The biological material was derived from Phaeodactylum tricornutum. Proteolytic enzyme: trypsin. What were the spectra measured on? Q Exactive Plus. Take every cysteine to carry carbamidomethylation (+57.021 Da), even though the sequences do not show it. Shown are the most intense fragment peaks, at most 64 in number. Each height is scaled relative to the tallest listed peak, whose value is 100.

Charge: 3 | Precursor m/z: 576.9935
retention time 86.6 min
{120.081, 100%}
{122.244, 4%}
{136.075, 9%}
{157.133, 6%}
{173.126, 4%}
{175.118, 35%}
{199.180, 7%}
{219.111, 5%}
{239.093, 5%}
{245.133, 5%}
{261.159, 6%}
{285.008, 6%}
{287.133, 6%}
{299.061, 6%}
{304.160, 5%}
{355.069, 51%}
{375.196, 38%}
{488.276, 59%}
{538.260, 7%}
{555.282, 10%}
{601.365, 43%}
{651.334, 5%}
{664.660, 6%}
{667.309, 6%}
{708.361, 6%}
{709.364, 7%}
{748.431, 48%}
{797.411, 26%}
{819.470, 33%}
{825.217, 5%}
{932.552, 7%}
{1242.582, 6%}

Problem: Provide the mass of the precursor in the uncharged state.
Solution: 1727.959 Da, obtained as 3 × (m/z − 1.00728).

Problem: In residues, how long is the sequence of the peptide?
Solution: A total of 16 residues.

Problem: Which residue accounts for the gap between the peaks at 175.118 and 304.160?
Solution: Peak-to-peak difference 129.042; matches glutamate (E), residue mass 129.043.

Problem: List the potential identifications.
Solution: LNGAQALELAFLIAER, 0.99

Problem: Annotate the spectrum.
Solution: [(175.118, "y1"), (304.160, "y2"), (375.196, "y3"), (488.276, "y4"), (601.365, "y5"), (748.431, "y6"), (819.470, "y7"), (932.552, "y8"), (555.282, "b6"), (797.411, "b8"), (287.133, "y2-NH3"), (538.260, "b6-NH3"), (219.111, "int. AF"), (261.159, "int. FL"), (120.081, "F immonium")]

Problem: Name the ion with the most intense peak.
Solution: You are looking at F immonium at m/z 120.081, which corresponds to the immonium ion of phenylalanine.

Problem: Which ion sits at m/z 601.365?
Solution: Peak at m/z 601.365, assigned y5: the last 5 residues (LIAER), charge 1+.